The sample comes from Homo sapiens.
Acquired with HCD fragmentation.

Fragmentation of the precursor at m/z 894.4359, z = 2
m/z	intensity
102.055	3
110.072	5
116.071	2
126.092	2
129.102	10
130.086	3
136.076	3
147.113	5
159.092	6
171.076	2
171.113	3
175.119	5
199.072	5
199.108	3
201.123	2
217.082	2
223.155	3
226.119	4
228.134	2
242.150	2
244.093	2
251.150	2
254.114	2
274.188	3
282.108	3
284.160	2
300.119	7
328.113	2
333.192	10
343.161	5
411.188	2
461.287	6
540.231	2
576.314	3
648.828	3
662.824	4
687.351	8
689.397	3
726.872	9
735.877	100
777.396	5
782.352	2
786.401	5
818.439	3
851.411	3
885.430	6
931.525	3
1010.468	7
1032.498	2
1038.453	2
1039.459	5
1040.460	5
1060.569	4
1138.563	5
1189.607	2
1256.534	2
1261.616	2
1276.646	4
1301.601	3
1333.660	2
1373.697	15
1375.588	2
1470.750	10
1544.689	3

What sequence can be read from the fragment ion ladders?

Charge 2+ and m/z 894.4359 put the neutral mass of the precursor at 1786.857 Da.

y-ion series, C-terminus onward, starting at 19.018 (water plus a proton):
y1 147.113: +128.095 = K
y2 333.192: +186.079 = W
y3 461.287: +128.095 = K
y4 576.314: +115.027 = D
y5 689.397: +113.083 = L/I
y6 818.439: +129.042 = E
y7 931.525: +113.086 = L/I
y8 1060.569: +129.044 = E
y9 1189.607: +129.038 = E
y10 1276.646: +87.039 = S
y11 1373.697: +97.051 = P
y12 1470.750: +97.053 = P
MH+ exceeds the last y ion by 317.11, corresponding to tentatively M + W, order unknown

What the steps support is [317.11]PPSEELELDKWK; they leave the rest open. I and L are not distinguished.

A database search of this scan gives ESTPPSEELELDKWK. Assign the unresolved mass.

317.11 = EST (calculated 317.122)
Its calculated mass is 1786.863 Da, and the precursor gives 1786.857.

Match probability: 99%
Explained peaks: 735.877 (y12++); 1373.697 (y11+); 1470.750 (y12+); 129.102 (y1-H2O+); 333.192 (y2+); 726.872 (y12-H2O++); 687.351 (y11++); 300.119 (b3-H2O+); 159.092 (imm. W); 885.430 (parent-H2O++); 461.287 (y3+); 147.113 (y1+); 199.072 (b2-H2O+); 786.401 (y13++); 777.396 (y13-H2O++); 1276.646 (y10+); 1060.569 (y8+); 199.108 (int TP); 689.397 (y5+); 818.439 (y6+); 171.113 (int TP-CO); 102.055 (a1+); 130.086 (y1-NH3+); 576.314 (y4+); 931.525 (y7+); 540.231 (int PPSEE); 217.082 (b2+); 1189.607 (y9+); 411.188 (int PPSE)